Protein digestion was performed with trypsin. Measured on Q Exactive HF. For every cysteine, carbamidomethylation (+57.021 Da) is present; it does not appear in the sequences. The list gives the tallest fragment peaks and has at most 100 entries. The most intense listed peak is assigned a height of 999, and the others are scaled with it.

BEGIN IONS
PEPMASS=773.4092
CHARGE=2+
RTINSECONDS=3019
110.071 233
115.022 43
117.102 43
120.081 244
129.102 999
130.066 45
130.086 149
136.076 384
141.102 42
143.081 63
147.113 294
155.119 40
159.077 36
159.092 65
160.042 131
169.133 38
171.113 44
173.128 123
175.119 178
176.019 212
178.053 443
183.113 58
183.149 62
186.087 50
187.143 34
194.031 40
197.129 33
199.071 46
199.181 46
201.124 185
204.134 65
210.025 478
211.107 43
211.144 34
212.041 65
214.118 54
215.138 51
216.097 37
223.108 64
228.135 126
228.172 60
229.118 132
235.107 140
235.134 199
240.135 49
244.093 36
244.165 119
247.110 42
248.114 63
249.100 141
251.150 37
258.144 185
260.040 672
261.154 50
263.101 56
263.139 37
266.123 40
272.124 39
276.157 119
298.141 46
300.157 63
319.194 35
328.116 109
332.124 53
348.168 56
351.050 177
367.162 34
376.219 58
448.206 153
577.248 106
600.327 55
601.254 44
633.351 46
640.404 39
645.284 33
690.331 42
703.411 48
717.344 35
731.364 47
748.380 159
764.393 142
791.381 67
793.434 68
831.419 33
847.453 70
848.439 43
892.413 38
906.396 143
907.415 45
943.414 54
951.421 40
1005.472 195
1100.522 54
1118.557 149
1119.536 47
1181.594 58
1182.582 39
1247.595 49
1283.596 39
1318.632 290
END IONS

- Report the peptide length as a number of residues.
  Number of residues: 14.

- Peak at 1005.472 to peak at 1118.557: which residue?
  Here the gap is 113.085, a match for leucine or isoleucine (L/I) with its residue mass of 113.084.

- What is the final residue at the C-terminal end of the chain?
  K = lysine.

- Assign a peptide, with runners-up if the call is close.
  * KVAELVDTLEGDEK - high

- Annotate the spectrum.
  y1 at 147.113 | y2 at 276.157 | y4 at 448.206 | y5 at 577.248 | y6 at 690.331 | y7 at 791.381 | y8 at 906.396 | y9 at 1005.472 | y10 at 1118.557 | y11 at 1247.595 | y12 at 1318.632 | b2 at 228.172 | b6 at 640.404 | y1-H2O at 129.102 | y1-NH3 at 130.086 | y2-H2O at 258.144 | b2-NH3 at 211.144 | prec-H2O 2+ at 764.393 | internal VAE at 300.157

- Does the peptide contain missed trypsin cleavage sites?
  1 found, after K1.